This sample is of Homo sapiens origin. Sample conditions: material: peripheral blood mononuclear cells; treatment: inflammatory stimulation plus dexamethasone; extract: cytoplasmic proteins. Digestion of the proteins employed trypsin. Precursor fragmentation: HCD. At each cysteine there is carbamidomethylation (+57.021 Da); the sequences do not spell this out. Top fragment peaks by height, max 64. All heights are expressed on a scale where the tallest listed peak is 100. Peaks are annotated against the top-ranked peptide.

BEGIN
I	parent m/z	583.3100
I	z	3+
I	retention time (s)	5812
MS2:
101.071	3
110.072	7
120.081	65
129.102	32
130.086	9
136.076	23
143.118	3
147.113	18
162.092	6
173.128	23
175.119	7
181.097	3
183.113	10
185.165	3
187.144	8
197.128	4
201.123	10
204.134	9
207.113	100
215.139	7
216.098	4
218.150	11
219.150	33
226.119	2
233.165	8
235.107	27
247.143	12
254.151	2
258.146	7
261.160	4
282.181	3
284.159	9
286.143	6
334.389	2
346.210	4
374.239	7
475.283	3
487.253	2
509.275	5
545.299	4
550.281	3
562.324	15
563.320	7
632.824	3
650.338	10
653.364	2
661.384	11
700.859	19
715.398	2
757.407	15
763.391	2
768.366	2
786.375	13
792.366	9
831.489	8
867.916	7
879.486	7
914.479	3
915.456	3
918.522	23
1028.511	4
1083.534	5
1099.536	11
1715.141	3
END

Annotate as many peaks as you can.
147.113: y1 +K, 218.150: y2 +A, 346.210: y4 +GA, 509.275: y5 +Y, 786.375: y7 +NY, 914.479: y8 +K, 1028.511: y9 +N, 1099.536: y10 +A, 550.281: y10^2+, 650.338: y12^2+ +SI, 700.859: y13^2+ +T, 757.407: y14^2+ +I, 235.107: b2 +SF, 129.102: y1-H2O, 130.086: y1-NH3, 201.123: y2-NH3, 207.113: a2, 187.144: int IT-CO, 197.128: int IT-H2O, 215.139: int IT, 233.165: int FI-CO, 261.160: int FI, 120.081: F immonium, 136.076: Y immonium

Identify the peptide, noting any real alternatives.
SFITSIANKNYYGAAK
Estimated confidence: 0.90

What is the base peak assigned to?
You are looking at a2 at m/z 207.113, which corresponds to the first 2 residues (SF), charge 1+, minus CO.

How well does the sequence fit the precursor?
The theoretical m/z is 583.3053, which gives an error of +8.0 ppm.

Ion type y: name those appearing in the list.
y1, y2, y4, y5, y7, y8, y9, y10, y12, y13 and y14.